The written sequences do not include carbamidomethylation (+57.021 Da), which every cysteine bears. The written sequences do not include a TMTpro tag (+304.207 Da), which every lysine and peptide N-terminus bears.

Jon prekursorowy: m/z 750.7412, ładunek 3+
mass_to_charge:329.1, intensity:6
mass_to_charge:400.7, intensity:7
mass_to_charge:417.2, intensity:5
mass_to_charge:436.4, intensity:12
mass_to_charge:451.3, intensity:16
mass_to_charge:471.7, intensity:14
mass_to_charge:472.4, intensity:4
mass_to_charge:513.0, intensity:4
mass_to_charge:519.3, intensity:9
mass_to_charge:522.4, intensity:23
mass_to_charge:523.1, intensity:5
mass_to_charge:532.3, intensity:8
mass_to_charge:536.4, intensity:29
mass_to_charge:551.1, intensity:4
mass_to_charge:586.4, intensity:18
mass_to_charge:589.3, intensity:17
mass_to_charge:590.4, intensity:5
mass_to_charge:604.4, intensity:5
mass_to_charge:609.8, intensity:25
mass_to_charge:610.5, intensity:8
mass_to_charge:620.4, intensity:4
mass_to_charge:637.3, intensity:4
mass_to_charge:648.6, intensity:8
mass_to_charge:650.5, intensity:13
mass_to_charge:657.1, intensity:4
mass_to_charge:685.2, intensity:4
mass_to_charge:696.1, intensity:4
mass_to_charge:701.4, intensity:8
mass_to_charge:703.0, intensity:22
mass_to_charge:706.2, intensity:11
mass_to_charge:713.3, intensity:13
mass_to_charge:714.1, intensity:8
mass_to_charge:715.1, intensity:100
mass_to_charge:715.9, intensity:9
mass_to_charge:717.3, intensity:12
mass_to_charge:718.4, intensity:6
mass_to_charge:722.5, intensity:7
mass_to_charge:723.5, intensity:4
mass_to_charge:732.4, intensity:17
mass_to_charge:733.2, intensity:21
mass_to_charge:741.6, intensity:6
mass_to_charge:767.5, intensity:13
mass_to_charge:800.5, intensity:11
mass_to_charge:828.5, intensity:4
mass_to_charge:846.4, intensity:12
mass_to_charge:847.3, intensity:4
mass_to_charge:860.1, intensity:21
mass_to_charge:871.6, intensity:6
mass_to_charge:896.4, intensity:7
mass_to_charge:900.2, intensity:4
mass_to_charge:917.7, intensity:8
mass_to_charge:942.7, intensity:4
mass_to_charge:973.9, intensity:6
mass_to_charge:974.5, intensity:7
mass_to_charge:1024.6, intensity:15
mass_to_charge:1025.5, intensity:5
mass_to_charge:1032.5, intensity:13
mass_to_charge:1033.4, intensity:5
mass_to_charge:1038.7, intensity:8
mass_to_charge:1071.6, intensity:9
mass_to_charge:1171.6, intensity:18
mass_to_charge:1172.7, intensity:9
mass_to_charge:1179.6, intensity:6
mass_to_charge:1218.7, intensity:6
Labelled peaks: y3 at 417.2, b6^2+ at 436.4, y4 at 532.3, b8^2+ at 536.4, y5 at 589.3, b9^2+ at 609.8, b4 at 701.4, b10^2+ at 703.0, y6 at 717.3, y6 iso1 at 718.4, b11^2+ at 767.5, b5 at 800.5, y7 at 846.4, y7 iso1 at 847.3, b13^2+ at 860.1, b6 at 871.6, b7 at 942.7, y8 at 1032.5, y8 iso1 at 1033.4, b16^2+ at 1038.7, b8 at 1071.6, y9 at 1179.6, b9 at 1218.7
Plausible peptides: {"VALLVAAEFWEQGDLER": "90%"}
PTMs: only the fixed ones; Chemical formula: C97[13C]7H161N23[15N]2O30; Calculated monoisotopic mass: 2249.2017 Da; Explained intensity: 37%

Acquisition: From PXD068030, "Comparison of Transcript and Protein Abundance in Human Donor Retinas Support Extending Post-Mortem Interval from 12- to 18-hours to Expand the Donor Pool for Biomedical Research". Sample species: Homo sapiens. Recorded for this sample: material: retina (macular punch inferior to fovea); mixed in multiplex: post-mortem interval 12 h and 18 h, 7 donors; fraction: high pH fraction 31% acetonitrile. Digest: trypsin. Instrument: Orbitrap Eclipse; fragmentation: CID. Fragment m/z values are accurate only to about 0.5.